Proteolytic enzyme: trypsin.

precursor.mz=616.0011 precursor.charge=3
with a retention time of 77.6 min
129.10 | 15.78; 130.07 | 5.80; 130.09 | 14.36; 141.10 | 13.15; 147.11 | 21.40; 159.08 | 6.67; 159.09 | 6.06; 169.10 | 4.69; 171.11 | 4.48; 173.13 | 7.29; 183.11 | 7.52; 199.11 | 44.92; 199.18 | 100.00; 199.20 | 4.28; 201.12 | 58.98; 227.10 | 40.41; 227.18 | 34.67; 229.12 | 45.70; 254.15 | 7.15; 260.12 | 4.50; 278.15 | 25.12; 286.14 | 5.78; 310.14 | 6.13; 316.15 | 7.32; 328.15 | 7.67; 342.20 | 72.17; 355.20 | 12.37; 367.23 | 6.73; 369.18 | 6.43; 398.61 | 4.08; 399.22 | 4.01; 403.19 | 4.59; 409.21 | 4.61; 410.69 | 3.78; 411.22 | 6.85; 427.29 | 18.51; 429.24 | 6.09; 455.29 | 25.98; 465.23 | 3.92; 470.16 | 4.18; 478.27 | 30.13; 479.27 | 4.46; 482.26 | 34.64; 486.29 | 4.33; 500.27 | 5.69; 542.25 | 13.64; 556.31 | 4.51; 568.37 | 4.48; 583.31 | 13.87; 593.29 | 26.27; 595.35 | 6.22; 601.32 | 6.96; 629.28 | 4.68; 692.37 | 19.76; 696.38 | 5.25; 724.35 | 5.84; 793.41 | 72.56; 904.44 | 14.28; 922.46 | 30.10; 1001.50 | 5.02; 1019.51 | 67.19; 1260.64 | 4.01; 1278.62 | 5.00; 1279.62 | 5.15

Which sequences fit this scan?
#1 LIDIISATPETVDSLMK (confidence 99%)

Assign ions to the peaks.
129.10 y1-H2O+, 130.09 y1-NH3+, 147.11 y1+, 159.08 internal-SA, 171.11 internal-TP-CO, 173.13 internal-IS-CO, 183.11 internal-IS-H2O, 199.11 internal-TP, 199.18 a2+, 201.12 internal-IS, 227.10 internal-PE, 227.18 b2+, 229.12 internal-ID, 260.12 internal-SAT, 278.15 y2+, 316.15 internal-TVD, 328.15 internal-TPE, 342.20 b3+, 427.29 a4+, 429.24 internal-DIIS, 455.29 b4+, 478.27 y4+, 542.25 internal-PETVD, 568.37 b5+, 593.29 y5+, 692.37 y6+, 793.41 y7+, 904.44 y8-H2O+, 922.46 y8+, 1001.50 y9-H2O+, 1019.51 y9+, 1278.62 y12+, 1279.62 y12+ 13C

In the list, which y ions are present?
y1, y2, y4, y5, y6, y7, y8, y9 and y12.

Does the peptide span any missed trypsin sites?
No, none.

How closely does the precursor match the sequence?
Using the theoretical m/z of 616.0008, one obtains an error of +0.5 ppm.